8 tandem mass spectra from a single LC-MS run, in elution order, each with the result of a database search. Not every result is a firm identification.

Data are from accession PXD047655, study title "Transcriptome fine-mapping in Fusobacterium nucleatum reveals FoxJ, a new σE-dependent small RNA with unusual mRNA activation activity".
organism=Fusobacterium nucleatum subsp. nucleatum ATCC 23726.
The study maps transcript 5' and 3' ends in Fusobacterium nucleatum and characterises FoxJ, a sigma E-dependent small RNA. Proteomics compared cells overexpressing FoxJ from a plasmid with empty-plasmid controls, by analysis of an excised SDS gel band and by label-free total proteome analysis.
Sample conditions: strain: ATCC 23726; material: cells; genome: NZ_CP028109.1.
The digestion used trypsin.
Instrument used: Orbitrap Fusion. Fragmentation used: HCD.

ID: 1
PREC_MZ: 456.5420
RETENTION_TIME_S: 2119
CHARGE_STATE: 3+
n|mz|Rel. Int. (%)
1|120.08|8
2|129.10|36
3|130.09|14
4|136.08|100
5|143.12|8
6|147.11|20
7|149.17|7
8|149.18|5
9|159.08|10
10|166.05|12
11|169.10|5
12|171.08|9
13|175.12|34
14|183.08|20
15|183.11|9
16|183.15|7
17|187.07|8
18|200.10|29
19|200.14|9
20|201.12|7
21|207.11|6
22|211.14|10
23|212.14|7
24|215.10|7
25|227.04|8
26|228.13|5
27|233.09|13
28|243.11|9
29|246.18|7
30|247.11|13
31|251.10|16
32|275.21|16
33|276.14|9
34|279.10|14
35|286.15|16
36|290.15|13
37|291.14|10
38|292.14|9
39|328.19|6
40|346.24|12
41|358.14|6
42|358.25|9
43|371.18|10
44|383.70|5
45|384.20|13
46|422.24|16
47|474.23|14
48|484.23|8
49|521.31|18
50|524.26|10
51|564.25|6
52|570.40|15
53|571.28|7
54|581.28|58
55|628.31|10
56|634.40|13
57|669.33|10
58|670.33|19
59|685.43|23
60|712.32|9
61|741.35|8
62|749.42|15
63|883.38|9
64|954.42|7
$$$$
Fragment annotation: 175.12 [y1], 290.15 [y2], 484.23 [y3], 581.28 [y4], 291.14 [y4^2+], 712.32 [y5], 883.38 [y7], 954.42 [y8], 200.10 [b2], 564.25 [y4-NH3], 183.08 [b2-NH3], 243.11 [int(AGN)], 358.14 [int(DAGN)]
Proposed peptide: AQVDAGNMPH[+57.0215]DR 90%

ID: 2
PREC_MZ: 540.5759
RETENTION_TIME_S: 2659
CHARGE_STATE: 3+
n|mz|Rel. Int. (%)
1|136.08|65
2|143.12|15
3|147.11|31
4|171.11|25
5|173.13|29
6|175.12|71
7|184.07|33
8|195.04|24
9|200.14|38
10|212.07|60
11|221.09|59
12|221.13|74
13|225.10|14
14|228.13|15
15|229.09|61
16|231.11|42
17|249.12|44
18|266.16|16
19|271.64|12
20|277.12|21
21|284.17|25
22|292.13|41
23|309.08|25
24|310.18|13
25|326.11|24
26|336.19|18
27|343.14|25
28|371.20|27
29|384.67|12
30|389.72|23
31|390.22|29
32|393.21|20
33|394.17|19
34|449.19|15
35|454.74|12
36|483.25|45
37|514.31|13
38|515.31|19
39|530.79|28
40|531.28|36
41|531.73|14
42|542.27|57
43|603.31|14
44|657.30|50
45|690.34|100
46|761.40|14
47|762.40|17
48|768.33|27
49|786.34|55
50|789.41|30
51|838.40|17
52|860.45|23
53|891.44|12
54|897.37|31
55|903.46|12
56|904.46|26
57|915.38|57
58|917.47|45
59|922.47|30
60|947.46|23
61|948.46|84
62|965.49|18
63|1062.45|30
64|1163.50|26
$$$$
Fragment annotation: 147.11 [y1], 284.17 [y2], 371.20 [y3], 542.27 [y5], 271.64 [y5^2+], 657.30 [y6], 786.34 [y7], 915.38 [y8], 1062.45 [y9], 531.73 [y9^2+], 1163.50 [y10], 229.09 [b2], 343.14 [b3], 266.16 [y2-H2O], 768.33 [y7-H2O], 384.67 [y7-H2O^2+], 897.37 [y8-H2O], 449.19 [y8-H2O^2+], 212.07 [b2-NH3], 326.11 [b3-NH3]
Proposed peptide: NNNITFEEDGNSHK at M+1 99%

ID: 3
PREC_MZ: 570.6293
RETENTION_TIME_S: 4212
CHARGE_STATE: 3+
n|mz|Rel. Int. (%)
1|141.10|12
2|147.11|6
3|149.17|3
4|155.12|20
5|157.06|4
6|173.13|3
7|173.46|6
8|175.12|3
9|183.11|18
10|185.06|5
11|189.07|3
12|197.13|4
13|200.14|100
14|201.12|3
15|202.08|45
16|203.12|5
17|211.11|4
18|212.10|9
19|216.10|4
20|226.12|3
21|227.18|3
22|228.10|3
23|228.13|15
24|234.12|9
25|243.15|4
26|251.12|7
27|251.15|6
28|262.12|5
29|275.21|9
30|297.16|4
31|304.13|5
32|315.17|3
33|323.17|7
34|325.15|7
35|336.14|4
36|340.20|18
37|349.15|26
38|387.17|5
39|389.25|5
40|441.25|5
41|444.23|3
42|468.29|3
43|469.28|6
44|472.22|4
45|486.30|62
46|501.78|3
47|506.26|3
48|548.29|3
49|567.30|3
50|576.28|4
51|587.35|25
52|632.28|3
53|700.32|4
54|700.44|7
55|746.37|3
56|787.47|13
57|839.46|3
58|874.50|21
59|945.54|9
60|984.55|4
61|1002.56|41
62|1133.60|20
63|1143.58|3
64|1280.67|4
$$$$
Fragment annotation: 147.11 [y1], 275.21 [y2], 389.25 [y3], 486.30 [y4], 587.35 [y5], 700.44 [y6], 787.47 [y7], 874.50 [y8], 945.54 [y9], 1002.56 [y10], 501.78 [y10^2+], 1133.60 [y11], 567.30 [y11^2+], 1280.67 [y12], 228.13 [b2], 315.17 [b3], 576.28 [b5], 468.29 [y4-H2O], 469.28 [y4-NH3], 984.55 [y10-H2O], 211.11 [b2-NH3], 297.16 [b3-H2O], 200.14 [a2], 173.13 [int(IS-CO)], 183.11 [int(IS-H2O)], 189.07 [int(MG)], 201.12 [int(IS)], 202.08 [int(SN)], 212.10 [int(PN)], 216.10 [int(GAS)], 234.12 [int(NF-CO)], 243.15 [int(NK)], 262.12 [int(NF)], 336.14 [int(FMG)], 340.20 [int(PNK)], 349.15 [int(SNF)], 441.25 [int(TPNK)]
Proposed peptide: NISNFMGASSITPNKK at M+1 99%

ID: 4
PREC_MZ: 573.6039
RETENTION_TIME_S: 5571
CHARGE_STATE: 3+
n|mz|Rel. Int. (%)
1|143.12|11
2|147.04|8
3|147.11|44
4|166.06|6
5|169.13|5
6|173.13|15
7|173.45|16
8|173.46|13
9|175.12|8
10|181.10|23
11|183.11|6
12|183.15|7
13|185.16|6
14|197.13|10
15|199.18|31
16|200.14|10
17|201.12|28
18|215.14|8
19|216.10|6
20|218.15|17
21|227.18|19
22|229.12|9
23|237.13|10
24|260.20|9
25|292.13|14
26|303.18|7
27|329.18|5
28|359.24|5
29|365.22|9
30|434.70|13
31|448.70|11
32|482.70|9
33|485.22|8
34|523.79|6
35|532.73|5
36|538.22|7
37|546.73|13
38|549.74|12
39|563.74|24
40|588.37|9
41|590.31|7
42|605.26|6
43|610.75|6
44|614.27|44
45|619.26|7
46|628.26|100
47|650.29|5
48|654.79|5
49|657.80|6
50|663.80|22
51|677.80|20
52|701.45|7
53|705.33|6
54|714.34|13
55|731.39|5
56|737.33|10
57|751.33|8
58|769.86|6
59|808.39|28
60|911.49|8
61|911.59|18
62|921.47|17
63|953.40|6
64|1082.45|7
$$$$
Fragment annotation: 147.11 [y1], 218.15 [y2], 365.22 [y3], 183.11 [y3^2+], 657.80 [y11^2+], 714.34 [y12^2+], 292.13 [b2], 200.14 [y2-H2O], 201.12 [y2-NH3], 769.86 [y13-NH3^2+]
Proposed peptide: YQLINPETEEVFAK with a calcium ion in place of two protons (+37.947 Da) (unlocalised) 40%

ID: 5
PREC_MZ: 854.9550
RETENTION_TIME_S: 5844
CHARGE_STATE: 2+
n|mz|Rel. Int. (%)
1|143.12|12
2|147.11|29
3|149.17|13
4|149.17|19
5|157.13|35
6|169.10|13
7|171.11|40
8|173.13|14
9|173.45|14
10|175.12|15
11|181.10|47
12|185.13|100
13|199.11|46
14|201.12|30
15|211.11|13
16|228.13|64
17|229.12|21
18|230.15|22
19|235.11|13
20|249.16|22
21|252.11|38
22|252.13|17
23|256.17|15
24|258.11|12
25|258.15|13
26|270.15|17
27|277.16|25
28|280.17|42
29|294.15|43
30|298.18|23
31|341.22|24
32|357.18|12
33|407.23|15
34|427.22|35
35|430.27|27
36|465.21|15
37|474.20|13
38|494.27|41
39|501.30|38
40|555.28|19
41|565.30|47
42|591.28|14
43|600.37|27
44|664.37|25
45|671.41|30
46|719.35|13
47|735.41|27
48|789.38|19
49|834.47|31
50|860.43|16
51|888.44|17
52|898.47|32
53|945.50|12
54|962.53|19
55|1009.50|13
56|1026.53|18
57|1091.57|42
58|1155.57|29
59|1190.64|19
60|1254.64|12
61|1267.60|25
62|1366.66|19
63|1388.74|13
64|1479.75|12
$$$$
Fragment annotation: 147.11 [y1], 294.15 [y2], 407.23 [y3], 494.27 [y4], 565.30 [y5], 664.37 [y6], 735.41 [y7], 898.47 [y8], 1026.53 [y9], 1155.57 [y10], 1254.64 [y11], 185.13 [b2], 256.17 [b3], 230.15 [y2-CH4SO], 430.27 [y4-CH4SO], 501.30 [y5-CH4SO], 600.37 [y6-CH4SO], 671.41 [y7-CH4SO], 834.47 [y8-CH4SO], 962.53 [y9-CH4SO], 1009.50 [y9-NH3], 1091.57 [y10-CH4SO], 1190.64 [y11-CH4SO], 1388.74 [y13-CH4SO], 157.13 [a2], 252.13 [int(APT-H2O)], 258.15 [int(VAS)], 270.15 [int(APT)], 280.17 [int(PTV-H2O)], 298.18 [int(PTV)], 357.18 [int(VEQ)], 427.22 [int(PTVE)], 555.28 [int(PTVEQ)]
Proposed peptide: LAAPTVEQYAVASLM[+15.9949]K at M+1 99%

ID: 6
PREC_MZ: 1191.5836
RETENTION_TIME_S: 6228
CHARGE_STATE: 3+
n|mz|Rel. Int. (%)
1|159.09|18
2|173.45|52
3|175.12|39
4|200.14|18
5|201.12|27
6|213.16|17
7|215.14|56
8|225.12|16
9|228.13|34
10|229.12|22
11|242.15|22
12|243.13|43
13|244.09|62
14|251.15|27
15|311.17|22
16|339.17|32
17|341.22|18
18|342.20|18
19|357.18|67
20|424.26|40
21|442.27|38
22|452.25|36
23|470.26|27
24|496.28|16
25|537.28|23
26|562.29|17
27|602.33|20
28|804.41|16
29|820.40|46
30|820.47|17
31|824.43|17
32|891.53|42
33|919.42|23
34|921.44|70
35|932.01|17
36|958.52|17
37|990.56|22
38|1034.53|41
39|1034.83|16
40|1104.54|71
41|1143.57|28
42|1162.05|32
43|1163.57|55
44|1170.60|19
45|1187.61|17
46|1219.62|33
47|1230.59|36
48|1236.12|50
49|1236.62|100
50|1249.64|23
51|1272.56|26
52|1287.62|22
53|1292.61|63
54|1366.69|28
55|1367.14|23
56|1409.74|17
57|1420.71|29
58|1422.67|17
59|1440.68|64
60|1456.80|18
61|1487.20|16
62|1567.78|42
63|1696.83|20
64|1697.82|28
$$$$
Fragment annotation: 175.12 [y1], 537.28 [y4], 820.40 [y7], 921.44 [y8], 1034.53 [y9], 1163.57 [y10], 1292.61 [y11], 1420.71 [y12], 1567.78 [y13], 1696.83 [y14], 1104.54 [y19^2+], 1162.05 [y20^2+], 1230.59 [y21^2+], 1367.14 [y23^2+], 243.13 [b2], 357.18 [b4], 470.26 [b5], 1249.64 [b11], 1422.67 [y24-NH3^2+], 225.12 [b2-H2O], 339.17 [b4-H2O], 452.25 [b5-H2O], 215.14 [a2], 442.27 [a5], 228.13 [int(LGG)], 242.15 [int(LQ)], 251.15 [int(IH)], 341.22 [int(LGGI)], 1697.82 [y14 13C]
Proposed peptide: ELGGILQQC[+57.0215]IHN[+0.9840]GFGLHEFKEELTGPEYAQR at M+1 90%

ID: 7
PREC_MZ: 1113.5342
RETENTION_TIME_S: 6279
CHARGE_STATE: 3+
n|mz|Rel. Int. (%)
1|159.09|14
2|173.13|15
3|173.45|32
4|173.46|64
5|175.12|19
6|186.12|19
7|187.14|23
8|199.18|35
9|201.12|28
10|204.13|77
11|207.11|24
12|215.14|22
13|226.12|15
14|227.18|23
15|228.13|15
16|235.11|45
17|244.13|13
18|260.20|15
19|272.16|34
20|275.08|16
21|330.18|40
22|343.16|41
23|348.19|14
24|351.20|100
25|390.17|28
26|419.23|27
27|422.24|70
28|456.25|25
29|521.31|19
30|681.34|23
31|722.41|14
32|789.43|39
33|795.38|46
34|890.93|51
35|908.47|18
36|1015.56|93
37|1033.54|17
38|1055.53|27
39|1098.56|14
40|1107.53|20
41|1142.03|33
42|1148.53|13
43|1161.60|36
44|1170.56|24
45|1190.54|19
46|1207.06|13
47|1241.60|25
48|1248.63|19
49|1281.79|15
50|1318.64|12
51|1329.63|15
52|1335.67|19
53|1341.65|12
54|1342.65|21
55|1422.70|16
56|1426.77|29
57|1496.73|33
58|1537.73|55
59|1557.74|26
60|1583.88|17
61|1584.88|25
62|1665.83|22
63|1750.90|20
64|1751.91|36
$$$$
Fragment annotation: 204.13 [y2], 351.20 [y3], 422.24 [y4], 521.31 [y5], 681.34 [y6], 795.38 [y7], 908.47 [y8], 1055.53 [y9], 1170.56 [y10], 1241.60 [y11], 1342.65 [y12], 1557.74 [y14], 235.11 [b2], 348.19 [b3], 419.23 [b4], 789.43 [b7], 1033.54 [b9], 1161.60 [b10], 1335.67 [b12], 1422.70 [b13], 1537.73 [b14], 1665.83 [b15], 890.93 [b16^2+], 1142.03 [b21^2+], 186.12 [y2-H2O], 330.18 [b3-H2O], 1318.64 [b12-NH3], 1207.06 [b22-NH3^2+], 207.11 [a2], 1107.53 [precursor-NH3^3+], 173.13 [int(SI-CO)], 201.12 [int(SI)], 228.13 [int(IN)], 244.13 [int(DK)], 272.16 [int(SIA)], 275.08 [int(NC[+57.0215])]
Proposed peptide: FSIAVDRPFQSSSDKN[+0.9840]SQTADFINC[+57.0215]VAFGK at M+1 90%

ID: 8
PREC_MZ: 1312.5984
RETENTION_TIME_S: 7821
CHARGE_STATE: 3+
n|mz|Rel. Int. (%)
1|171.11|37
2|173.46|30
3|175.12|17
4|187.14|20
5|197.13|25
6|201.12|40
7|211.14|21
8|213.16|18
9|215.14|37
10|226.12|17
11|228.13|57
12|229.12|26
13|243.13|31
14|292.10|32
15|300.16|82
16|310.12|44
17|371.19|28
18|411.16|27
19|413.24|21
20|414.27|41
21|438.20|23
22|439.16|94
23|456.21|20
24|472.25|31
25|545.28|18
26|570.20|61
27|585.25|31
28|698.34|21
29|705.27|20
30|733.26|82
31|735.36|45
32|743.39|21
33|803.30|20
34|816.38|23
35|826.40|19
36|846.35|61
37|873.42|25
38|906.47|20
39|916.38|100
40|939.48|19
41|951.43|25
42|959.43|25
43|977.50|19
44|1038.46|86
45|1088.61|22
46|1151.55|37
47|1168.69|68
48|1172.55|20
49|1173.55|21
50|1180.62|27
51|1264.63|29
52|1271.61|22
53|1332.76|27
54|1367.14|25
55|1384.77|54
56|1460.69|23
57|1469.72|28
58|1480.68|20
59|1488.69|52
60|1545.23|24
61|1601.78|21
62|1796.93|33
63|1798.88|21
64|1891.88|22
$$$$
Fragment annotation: 175.12 [y1], 545.28 [y6], 951.43 [y10], 1038.46 [y11], 1151.55 [y12], 1264.63 [y13], 1891.88 [y18], 1367.14 [y26^2+], 1488.69 [y28^2+], 1545.23 [y29^2+], 1601.78 [y30^2+], 310.12 [b3], 439.16 [b4], 570.20 [b5], 733.26 [b6], 846.35 [b7], 959.43 [b8], 292.10 [b3-H2O], 411.16 [a4], 705.27 [a6], 472.25 [int(VTRD)]
Proposed peptide: GDHEMYLLGWGTVTRDPDYGMFELISSSTMGAAGNR at M+1 90%